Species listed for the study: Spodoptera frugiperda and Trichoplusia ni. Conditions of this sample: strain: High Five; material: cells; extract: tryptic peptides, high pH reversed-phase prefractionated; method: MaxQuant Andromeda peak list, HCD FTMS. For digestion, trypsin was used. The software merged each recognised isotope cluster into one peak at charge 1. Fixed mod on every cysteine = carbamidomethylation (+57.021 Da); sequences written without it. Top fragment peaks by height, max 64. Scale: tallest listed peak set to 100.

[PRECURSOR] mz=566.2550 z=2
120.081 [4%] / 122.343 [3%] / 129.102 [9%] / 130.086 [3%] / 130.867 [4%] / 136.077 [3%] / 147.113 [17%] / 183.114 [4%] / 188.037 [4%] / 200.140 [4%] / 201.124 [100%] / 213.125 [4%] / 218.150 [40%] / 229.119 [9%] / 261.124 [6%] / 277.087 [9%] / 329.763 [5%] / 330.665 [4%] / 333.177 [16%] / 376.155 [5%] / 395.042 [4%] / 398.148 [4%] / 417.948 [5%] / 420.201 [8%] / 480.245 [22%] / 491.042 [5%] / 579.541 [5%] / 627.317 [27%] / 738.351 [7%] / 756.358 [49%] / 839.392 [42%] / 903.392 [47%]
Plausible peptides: {"DLM(ox)EFFDAK": "secure, 99%"}
Molecular formula: C51H74N10O17S; Error: +0.0 ppm; Matched intensity: 86%; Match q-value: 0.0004; Neutral mass: 1130.495 Da; Cleavage: one end was not made by the enzyme
Ion assignments: 147.113 [y1], 218.150 [y2], 333.177 [y3], 480.245 [y4], 627.317 [y5], 756.358 [y6], 903.392 [y7], 229.119 [b2], 376.155 [b3], 129.102 [y1-H2O], 130.086 [y1-NH3], 200.140 [y2-H2O], 738.351 [y6-H2O], 839.392 [y7-CH4SO], 201.124 [a2], 277.087 [int. M(ox)E], 120.081 [imm(F)]